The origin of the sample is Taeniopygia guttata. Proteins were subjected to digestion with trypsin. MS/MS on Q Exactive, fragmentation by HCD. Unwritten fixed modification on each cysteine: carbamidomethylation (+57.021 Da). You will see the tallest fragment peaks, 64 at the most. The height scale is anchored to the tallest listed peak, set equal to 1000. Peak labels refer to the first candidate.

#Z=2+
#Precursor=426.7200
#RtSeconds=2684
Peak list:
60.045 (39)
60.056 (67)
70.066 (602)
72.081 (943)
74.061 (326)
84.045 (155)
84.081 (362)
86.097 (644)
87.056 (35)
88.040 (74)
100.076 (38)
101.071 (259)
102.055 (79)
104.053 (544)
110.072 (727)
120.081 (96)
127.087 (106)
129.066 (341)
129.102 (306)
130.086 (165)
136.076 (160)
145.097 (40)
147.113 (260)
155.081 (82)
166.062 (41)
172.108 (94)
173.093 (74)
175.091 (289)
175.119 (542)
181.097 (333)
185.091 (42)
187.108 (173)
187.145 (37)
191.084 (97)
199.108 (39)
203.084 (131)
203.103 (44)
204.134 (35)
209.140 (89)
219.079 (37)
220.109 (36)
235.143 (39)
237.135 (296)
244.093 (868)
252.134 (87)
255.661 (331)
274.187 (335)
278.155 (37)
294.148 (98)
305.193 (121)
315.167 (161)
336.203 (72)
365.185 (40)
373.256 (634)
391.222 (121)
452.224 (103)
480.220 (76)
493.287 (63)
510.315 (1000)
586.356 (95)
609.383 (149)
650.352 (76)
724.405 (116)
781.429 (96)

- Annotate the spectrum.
  y1 +K at 147.11 | y2 +M(ox) at 294.15 | y3 +A at 365.19 | y6 +TAL at 650.35 | b2 +MA at 203.08 | y1-H2O at 129.10 | y1-NH3 at 130.09 | y6-CH4SO at 586.36 | a2 at 175.09 | Imm-T at 74.06 | Imm-K-NH3 at 84.08 | Imm-L/I at 86.10 | Imm-M at 104.05

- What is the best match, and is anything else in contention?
  1) MATALAM(ox)K [probable, 95%]

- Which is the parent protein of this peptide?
  ATP synthase subunit b (A0A674HUK9), residues 130 to 137 (shared; other genes: 4).

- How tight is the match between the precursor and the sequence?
  Error +1.1 ppm vs. calculated m/z 426.7195.

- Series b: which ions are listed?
  b2.

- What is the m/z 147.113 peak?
  m/z 147.113 is labelled y1, which refers to the last residue (K), charge 1+.